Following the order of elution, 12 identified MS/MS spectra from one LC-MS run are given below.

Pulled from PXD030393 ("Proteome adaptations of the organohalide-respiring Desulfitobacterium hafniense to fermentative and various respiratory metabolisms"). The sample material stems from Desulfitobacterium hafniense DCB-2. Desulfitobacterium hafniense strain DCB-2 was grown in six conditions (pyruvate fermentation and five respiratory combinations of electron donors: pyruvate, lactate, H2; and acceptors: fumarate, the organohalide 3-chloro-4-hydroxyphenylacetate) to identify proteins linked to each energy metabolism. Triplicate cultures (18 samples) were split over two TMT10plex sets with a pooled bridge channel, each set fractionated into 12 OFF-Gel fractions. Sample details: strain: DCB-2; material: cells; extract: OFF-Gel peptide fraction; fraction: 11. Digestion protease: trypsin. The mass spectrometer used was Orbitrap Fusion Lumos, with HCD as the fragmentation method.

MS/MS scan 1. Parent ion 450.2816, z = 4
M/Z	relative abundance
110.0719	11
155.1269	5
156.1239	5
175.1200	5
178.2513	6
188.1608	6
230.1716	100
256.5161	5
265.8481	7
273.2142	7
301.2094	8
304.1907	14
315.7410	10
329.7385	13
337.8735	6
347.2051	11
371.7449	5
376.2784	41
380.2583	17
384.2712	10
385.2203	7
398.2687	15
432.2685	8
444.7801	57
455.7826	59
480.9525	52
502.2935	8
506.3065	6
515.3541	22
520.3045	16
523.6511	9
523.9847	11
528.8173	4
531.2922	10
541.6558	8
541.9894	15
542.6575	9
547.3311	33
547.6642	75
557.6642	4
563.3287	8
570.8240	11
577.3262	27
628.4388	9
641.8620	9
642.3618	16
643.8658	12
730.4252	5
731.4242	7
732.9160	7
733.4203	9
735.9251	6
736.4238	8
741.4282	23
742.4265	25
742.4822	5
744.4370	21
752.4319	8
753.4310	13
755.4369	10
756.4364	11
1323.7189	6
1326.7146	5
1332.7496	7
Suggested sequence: (tmt)-AK(tmt)HDENIRK(tmt)
Confidence: confident, 99%
PTMs: a TMT 6/10/11-plex tag on the N-terminus, a TMT 6/10/11-plex tag on K2 and a TMT 6/10/11-plex tag on K9 | Error: +8.0 ppm | Matched intensity: 47% | Bonds covered: 7 of 8
Matched peaks:
- Imm-H, 110.0719
- whole tag, 230.1716
- b3^3, 265.8481
- a1, 273.2142
- b1, 301.2094
- b4^3, 304.1907
- b2^2, 329.7385
- b5^3, 347.2051
- y4-NH3^2, 371.7449
- y1, 376.2784
- y4^2, 380.2583
- b6^3, 385.2203
- b3^2, 398.2687
- y5^2, 444.7801
- b4^2, 455.7826
- y6^2, 502.2935
- y2-NH3, 515.3541
- b5^2, 520.3045
- y7^2, 570.8240
- b6^2, 577.3262
- y3-NH3, 628.4388
- y4-NH3, 742.4822

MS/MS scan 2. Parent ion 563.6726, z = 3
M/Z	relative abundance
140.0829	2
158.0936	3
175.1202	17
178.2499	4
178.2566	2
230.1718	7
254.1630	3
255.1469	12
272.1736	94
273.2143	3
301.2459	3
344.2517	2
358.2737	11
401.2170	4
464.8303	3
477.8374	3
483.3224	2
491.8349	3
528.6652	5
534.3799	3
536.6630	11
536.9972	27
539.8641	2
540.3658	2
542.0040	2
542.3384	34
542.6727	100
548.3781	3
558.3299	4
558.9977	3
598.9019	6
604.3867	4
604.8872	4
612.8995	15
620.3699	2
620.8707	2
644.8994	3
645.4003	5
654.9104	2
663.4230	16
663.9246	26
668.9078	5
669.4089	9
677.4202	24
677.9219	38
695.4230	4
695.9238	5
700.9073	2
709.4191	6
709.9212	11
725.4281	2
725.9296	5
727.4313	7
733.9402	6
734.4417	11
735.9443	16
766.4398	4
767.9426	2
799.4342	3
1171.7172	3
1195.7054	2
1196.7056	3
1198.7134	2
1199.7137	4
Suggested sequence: (tmt)-RK(tmt)M(ox)GVIEEPR
Confidence: probable, 90%
PTMs: a TMT 6/10/11-plex tag on the N-terminus, a TMT 6/10/11-plex tag on K2 and oxidation on M3 | Error: +8.9 ppm | Matched intensity: 30% | Bonds covered: 4 of 9
Matched peaks:
- y1-NH3, 158.0936
- y1, 175.1202
- whole tag, 230.1718
- y2-H2O, 254.1630
- y2-NH3, 255.1469
- y2, 272.1736
- y3, 401.2170
- prec-CH4SO^3, 542.3384
- b7^2, 644.8994
- b7^2+i, 645.4003
- b8-NH3^2, 700.9073
- b8^2, 709.4191
- y7, 799.4342

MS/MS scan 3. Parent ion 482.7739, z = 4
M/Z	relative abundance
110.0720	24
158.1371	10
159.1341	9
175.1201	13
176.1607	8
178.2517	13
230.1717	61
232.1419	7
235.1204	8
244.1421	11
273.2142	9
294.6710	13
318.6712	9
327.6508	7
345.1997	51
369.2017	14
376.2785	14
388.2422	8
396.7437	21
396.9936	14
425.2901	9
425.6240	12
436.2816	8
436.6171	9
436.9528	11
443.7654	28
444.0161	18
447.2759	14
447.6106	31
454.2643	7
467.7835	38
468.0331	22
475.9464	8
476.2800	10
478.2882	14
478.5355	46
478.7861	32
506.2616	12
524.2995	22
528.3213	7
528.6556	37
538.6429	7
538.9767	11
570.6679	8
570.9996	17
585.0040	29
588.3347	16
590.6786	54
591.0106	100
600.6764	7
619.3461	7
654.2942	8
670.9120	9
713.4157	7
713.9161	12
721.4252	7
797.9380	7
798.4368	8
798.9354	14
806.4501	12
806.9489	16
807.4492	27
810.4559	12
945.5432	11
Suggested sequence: (tmt)-DHPGLPHGGLVIHHGR
Confidence: probable, 90%
PTMs: a TMT 6/10/11-plex tag on the N-terminus | Error: +9.0 ppm | Matched intensity: 19% | Bonds covered: 8 of 15
Matched peaks:
- Imm-H, 110.0720
- y1, 175.1201
- whole tag, 230.1717
- y2, 232.1419
- b4^2, 318.6712
- b1, 345.1997
- y3, 369.2017
- a2, 454.2643
- y4, 506.2616
- y5, 619.3461
- y9, 945.5432

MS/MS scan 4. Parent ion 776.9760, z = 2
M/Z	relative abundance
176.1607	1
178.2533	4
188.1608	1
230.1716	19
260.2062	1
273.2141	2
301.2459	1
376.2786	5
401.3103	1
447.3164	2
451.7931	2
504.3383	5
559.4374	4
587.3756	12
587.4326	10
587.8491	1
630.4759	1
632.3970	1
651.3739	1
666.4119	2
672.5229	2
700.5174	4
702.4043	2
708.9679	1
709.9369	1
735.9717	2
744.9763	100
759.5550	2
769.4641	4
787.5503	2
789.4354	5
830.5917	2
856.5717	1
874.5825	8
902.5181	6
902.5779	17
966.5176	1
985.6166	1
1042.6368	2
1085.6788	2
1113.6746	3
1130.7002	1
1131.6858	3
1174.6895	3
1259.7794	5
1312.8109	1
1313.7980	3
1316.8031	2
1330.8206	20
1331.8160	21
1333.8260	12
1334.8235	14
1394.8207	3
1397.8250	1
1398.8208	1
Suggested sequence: (tmt)-K(tmt)LSDM(ox)GAK(tmt)
Confidence: confident, 99%
PTMs: a TMT 6/10/11-plex tag on the N-terminus, a TMT 6/10/11-plex tag on K1, oxidation on M5 and a TMT 6/10/11-plex tag on K8 | Error: +7.2 ppm | Matched intensity: 64% | Bonds covered: 7 of 7
Matched peaks:
- whole tag, 230.1716
- y1, 376.2786
- y2, 447.3164
- b4^2, 451.7931
- y3, 504.3383
- a1, 559.4374
- y4-CH4SO, 587.3756
- b1, 587.4326
- y4, 651.3739
- a2, 672.5229
- b2, 700.5174
- y5-CH4SO, 702.4043
- prec-CH4SO^2, 744.9763
- a3, 759.5550
- b3, 787.5503
- y6-CH4SO, 789.4354
- a4, 874.5825
- y7-CH4SO, 902.5181
- b4, 902.5779
- y7, 966.5176
- b5-CH4SO, 985.6166
- b6-CH4SO, 1042.6368
- b7-CH4SO, 1113.6746

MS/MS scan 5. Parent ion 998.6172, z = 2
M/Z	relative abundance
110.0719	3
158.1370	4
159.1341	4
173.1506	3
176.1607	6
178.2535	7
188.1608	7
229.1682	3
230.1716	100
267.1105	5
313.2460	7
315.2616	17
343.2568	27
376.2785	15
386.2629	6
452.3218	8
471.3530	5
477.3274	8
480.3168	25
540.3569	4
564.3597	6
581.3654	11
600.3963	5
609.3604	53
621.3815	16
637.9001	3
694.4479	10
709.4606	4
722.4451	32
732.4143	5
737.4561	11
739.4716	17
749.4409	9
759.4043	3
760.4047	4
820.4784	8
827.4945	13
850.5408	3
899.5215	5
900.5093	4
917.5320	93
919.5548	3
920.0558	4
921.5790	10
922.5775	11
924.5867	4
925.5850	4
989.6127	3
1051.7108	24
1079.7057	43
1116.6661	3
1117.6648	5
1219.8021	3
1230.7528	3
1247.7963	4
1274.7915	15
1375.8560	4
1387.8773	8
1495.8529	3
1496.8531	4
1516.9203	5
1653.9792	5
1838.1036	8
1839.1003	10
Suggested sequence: (tmt)-LHELK(tmt)PAQGSTK(tmt)
Confidence: confident, 99%
PTMs: a TMT 6/10/11-plex tag on the N-terminus, a TMT 6/10/11-plex tag on K5 and a TMT 6/10/11-plex tag on K12 | Error: +5.7 ppm | Matched intensity: 80% | Bonds covered: 11 of 11
Matched peaks:
- Imm-H, 110.0719
- whole tag, 230.1716
- HE internal, 267.1105
- a1, 315.2616
- b1, 343.2568
- y1, 376.2785
- a2, 452.3218
- LK(tmt) internal, 471.3530
- y2, 477.3274
- b2, 480.3168
- y3, 564.3597
- a3, 581.3654
- ELK(tmt) internal, 600.3963
- b3, 609.3604
- y4, 621.3815
- y8^2, 637.9001
- y9^2, 694.4479
- b4, 722.4451
- y5-NH3, 732.4143
- HELK(tmt) internal, 737.4561
- y5, 749.4409
- y6, 820.4784
- y11^2, 827.4945
- y7-H2O, 899.5215
- y7-NH3, 900.5093
- y7, 917.5320
- prec-H2O^2, 989.6127
- a5, 1051.7108
- b5, 1079.7057
- a7, 1219.8021
- b7, 1247.7963
- y8, 1274.7915
- b8, 1375.8560
- y9, 1387.8773
- y10, 1516.9203
- y11, 1653.9792

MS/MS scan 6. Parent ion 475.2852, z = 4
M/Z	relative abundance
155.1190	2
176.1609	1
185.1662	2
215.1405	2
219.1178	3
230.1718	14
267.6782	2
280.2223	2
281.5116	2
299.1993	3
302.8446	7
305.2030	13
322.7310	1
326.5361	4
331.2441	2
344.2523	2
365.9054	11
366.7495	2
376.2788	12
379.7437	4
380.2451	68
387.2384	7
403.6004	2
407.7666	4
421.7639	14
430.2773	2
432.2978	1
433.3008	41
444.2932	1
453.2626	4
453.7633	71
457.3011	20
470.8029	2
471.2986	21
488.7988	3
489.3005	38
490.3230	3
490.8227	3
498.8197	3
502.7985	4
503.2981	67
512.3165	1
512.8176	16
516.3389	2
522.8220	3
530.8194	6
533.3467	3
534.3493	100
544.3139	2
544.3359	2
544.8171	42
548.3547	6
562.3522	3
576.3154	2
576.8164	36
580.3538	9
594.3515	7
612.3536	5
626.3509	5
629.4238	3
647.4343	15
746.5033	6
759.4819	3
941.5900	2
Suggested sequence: (tmt)-K(tmt)GDM(ox)VM(ox)VITGK(tmt)
Confidence: confident, 99%
PTMs: a TMT 6/10/11-plex tag on the N-terminus, a TMT 6/10/11-plex tag on K1, oxidation on M4, oxidation on M6 and a TMT 6/10/11-plex tag on K11 | Error: +6.9 ppm | Matched intensity: 60% | Bonds covered: 9 of 10
Matched peaks:
- IT internal, 215.1405
- whole tag, 230.1718
- y3^2, 267.6782
- b2^2, 322.7310
- y1, 376.2788
- b3^2, 380.2451
- y2, 433.3008
- b4^2, 453.7633
- b5^2, 503.2981
- y3-H2O, 516.3389
- y3, 534.3493
- b6^2, 576.8164
- b7^2, 626.3509
- y4-H2O, 629.4238
- y4, 647.4343
- y5, 746.5033
- b3, 759.4819
- b5-CH4SO, 941.5900

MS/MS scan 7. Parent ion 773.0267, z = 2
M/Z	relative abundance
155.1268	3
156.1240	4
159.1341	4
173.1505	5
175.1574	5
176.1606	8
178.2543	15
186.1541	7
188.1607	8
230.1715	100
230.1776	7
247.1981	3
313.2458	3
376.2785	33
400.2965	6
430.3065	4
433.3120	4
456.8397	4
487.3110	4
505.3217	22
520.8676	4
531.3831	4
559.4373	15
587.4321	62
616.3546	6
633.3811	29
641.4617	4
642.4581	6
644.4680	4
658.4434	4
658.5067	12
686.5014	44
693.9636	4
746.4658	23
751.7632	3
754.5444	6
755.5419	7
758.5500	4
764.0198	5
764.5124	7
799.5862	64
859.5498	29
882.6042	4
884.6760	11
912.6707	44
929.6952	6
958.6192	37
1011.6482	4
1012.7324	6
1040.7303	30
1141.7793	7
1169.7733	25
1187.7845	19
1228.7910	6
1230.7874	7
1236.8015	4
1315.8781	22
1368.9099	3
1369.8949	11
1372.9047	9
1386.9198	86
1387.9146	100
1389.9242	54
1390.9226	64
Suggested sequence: (tmt)-K(tmt)VLIQEK(tmt)
Confidence: confident, 99%
PTMs: a TMT 6/10/11-plex tag on the N-terminus, a TMT 6/10/11-plex tag on K1 and a TMT 6/10/11-plex tag on K7 | Error: +7.7 ppm | Matched intensity: 54% | Bonds covered: 6 of 6
Matched peaks:
- whole tag, 230.1715
- y1, 376.2785
- b4^2, 456.8397
- y2-H2O, 487.3110
- y2, 505.3217
- b5^2, 520.8676
- a1, 559.4373
- b1, 587.4321
- y3-NH3, 616.3546
- y3, 633.3811
- a2, 658.5067
- b2, 686.5014
- y4, 746.4658
- prec-H2O^2, 764.0198
- prec-NH3^2, 764.5124
- b3, 799.5862
- y5, 859.5498
- a4, 884.6760
- b4, 912.6707
- y6, 958.6192
- a5, 1012.7324
- b5, 1040.7303
- a6, 1141.7793
- b6, 1169.7733

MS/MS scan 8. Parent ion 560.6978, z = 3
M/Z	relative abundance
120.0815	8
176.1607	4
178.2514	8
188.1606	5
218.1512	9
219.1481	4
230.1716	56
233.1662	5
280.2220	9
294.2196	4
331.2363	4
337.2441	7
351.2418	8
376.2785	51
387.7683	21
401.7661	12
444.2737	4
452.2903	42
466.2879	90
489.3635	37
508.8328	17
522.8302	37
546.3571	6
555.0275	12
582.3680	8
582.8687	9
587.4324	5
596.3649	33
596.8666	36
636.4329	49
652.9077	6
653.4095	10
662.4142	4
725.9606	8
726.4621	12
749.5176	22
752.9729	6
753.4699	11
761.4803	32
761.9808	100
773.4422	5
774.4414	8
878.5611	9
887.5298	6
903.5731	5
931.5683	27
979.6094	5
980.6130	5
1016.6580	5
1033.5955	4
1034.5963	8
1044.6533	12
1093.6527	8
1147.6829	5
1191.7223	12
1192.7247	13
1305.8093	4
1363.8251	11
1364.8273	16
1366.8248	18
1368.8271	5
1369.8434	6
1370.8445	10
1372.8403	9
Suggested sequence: (tmt)-K(tmt)NTEIFIK(tmt)
Confidence: confident, 99%
PTMs: a TMT 6/10/11-plex tag on the N-terminus, a TMT 6/10/11-plex tag on K1 and a TMT 6/10/11-plex tag on K8 | Error: +7.5 ppm | Matched intensity: 55% | Bonds covered: 7 of 7
Matched peaks:
- Imm-F, 120.0815
- whole tag, 230.1716
- b1^2, 294.2196
- b2^2, 351.2418
- y1, 376.2785
- b3^2, 401.7661
- b4^2, 466.2879
- y2, 489.3635
- b5^2, 522.8302
- prec-NH3^3, 555.0275
- b1, 587.4324
- b6^2, 596.3649
- b6^2+i, 596.8666
- y3, 636.4329
- b7^2, 652.9077
- y4, 749.5176
- y5, 878.5611
- a4, 903.5731
- b4, 931.5683
- y6, 979.6094
- y6+i, 980.6130
- a5, 1016.6580
- b5, 1044.6533
- y7, 1093.6527
- b6, 1191.7223
- b6+i, 1192.7247

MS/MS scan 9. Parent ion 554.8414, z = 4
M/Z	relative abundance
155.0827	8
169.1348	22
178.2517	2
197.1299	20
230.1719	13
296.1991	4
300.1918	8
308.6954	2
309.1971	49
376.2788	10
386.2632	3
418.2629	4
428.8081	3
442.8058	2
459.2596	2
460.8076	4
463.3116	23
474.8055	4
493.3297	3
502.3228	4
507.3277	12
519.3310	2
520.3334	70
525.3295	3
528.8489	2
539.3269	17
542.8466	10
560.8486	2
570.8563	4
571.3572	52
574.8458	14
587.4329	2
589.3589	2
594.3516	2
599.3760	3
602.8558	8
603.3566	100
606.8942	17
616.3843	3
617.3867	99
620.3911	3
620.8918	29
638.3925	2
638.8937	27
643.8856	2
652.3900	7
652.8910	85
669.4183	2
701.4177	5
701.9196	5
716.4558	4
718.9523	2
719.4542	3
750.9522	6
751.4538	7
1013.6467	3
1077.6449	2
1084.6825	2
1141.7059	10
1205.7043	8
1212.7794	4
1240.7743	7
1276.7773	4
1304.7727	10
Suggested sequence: (tmt)-K(tmt)TM(ox)IEAGVPVVPGSK(tmt)
Confidence: confident, 99%
PTMs: a TMT 6/10/11-plex tag on the N-terminus, a TMT 6/10/11-plex tag on K1, oxidation on M3 and a TMT 6/10/11-plex tag on K15 | Error: +6.6 ppm | Matched intensity: 74% | Bonds covered: 13 of 14
Matched peaks:
- PG internal, 155.0827
- VP-CO internal, 169.1348
- VP internal, 197.1299
- whole tag, 230.1719
- VPV internal, 296.1991
- y4-H2O^2, 300.1918
- y4^2, 309.1971
- y1, 376.2788
- b3^2, 418.2629
- y2, 463.3116
- b4^2, 474.8055
- y3-H2O, 502.3228
- y3, 520.3334
- b5^2, 539.3269
- b6^2, 574.8458
- b1, 587.4329
- b7-H2O^2, 594.3516
- y4-H2O, 599.3760
- b7^2, 603.3566
- y4, 617.3867
- b8-H2O^2, 643.8856
- b8^2, 652.8910
- b9^2, 701.4177
- b9^2+i, 701.9196
- y5, 716.4558
- b10^2, 750.9522
- b10^2+i, 751.4538
- b5-CH4SO, 1013.6467
- b5, 1077.6449
- b6-CH4SO, 1084.6825
- b7-CH4SO, 1141.7059
- b7, 1205.7043
- b8-CH4SO, 1240.7743
- a8, 1276.7773
- b8, 1304.7727

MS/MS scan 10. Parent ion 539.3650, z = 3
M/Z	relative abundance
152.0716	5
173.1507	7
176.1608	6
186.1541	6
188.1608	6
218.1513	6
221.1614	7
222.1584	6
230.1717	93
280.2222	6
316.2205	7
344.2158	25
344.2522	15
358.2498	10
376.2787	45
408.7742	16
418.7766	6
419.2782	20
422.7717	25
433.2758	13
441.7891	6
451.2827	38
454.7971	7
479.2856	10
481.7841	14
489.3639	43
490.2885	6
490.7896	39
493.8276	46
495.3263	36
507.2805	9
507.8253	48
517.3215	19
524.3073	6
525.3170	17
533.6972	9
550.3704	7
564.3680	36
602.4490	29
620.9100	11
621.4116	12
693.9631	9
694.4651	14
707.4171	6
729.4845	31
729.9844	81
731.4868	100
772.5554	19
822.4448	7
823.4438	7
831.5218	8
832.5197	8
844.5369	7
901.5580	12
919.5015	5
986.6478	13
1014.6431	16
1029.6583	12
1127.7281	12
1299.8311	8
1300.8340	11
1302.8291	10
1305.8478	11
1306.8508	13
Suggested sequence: (tmt)-K(tmt)GAEGLLLK(tmt)
Confidence: confident, 99%
PTMs: a TMT 6/10/11-plex tag on the N-terminus, a TMT 6/10/11-plex tag on K1 and a TMT 6/10/11-plex tag on K9 | Error: +5.6 ppm | Matched intensity: 40% | Bonds covered: 7 of 8
Matched peaks:
- whole tag, 230.1717
- b3^2, 358.2498
- y1, 376.2787
- b4^2, 422.7717
- b5^2, 451.2827
- y2, 489.3639
- b6^2, 507.8253
- b7^2, 564.3680
- y3, 602.4490
- b8^2, 620.9100
- b8^2+i, 621.4116
- y5, 772.5554
- b4, 844.5369
- b5, 901.5580
- a6, 986.6478
- b6, 1014.6431
- y8, 1029.6583
- b7, 1127.7281

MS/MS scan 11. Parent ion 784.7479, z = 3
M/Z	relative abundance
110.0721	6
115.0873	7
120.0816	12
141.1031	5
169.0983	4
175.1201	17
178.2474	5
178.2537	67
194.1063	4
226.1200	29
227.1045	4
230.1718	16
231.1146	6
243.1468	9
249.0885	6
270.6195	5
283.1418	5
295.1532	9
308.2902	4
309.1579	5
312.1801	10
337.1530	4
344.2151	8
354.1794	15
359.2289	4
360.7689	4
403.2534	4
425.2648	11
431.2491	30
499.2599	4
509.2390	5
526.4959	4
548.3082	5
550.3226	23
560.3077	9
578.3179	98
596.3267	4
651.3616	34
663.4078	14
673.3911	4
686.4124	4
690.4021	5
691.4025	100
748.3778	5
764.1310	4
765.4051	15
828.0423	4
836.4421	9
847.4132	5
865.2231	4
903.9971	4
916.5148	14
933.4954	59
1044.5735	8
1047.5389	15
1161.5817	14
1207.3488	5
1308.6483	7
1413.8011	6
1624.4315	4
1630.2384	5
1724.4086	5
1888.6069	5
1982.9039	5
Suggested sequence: (tmt)-NSFIPQQFNNPANPEIHR
Confidence: confident, 99%
PTMs: a TMT 6/10/11-plex tag on the N-terminus | Error: +10.4 ppm | Matched intensity: 74% | Bonds covered: 15 of 17
Matched peaks:
- Imm-H, 110.0721
- Imm-F, 120.0816
- PA-CO internal, 141.1031
- PA internal, 169.0983
- y1, 175.1201
- PQ internal, 226.1200
- PE internal, 227.1045
- whole tag, 230.1718
- NPA internal, 283.1418
- y2-NH3, 295.1532
- y2, 312.1801
- b1, 344.2151
- PQQ internal, 354.1794
- a2, 403.2534
- y3, 425.2648
- b2, 431.2491
- PANPE internal, 509.2390
- a3, 550.3226
- b3-H2O, 560.3077
- b3, 578.3179
- y5, 651.3616
- a4, 663.4078
- b4-H2O, 673.3911
- b4, 691.4025
- y6-NH3, 748.3778
- y6, 765.4051
- y7, 836.4421
- b6, 916.5148
- y8, 933.4954
- b7, 1044.5735
- y9, 1047.5389
- y10, 1161.5817
- y11, 1308.6483

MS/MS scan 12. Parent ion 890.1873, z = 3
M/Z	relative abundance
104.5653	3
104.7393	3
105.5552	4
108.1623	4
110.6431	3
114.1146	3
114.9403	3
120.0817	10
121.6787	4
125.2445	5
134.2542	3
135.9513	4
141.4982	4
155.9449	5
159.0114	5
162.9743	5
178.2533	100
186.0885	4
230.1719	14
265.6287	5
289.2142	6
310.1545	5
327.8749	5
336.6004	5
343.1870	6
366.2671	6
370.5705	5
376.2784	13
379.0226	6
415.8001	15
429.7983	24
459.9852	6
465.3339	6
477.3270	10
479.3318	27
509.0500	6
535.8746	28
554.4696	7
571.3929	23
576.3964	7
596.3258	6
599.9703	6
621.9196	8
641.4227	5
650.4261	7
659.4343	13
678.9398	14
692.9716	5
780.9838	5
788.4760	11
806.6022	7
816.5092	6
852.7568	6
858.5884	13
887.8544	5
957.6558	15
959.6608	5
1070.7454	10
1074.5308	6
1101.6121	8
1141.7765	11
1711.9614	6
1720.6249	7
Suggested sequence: (tmt)-TK(tmt)AVVLATGGFGANAEM(ox)VTK(tmt)
Confidence: confident, 99%
PTMs: a TMT 6/10/11-plex tag on the N-terminus, a TMT 6/10/11-plex tag on K2, oxidation on M17 and a TMT 6/10/11-plex tag on K20 | Error: +6.1 ppm | Matched intensity: 49% | Bonds covered: 12 of 19
Matched peaks:
- Imm-F, 120.0817
- AN internal, 186.0885
- whole tag, 230.1719
- y1, 376.2784
- b4^2, 429.7983
- y2, 477.3270
- b5^2, 479.3318
- b6^2, 535.8746
- b7^2, 571.3929
- y3, 576.3964
- b8^2, 621.9196
- b9-H2O^2, 641.4227
- b9^2, 650.4261
- y4-CH4SO, 659.4343
- b10^2, 678.9398
- b12^2, 780.9838
- y5-CH4SO, 788.4760
- b13^2, 816.5092
- b4, 858.5884
- b5, 957.6558
- b6, 1070.7454
- y9-CH4SO, 1101.6121
- b7, 1141.7765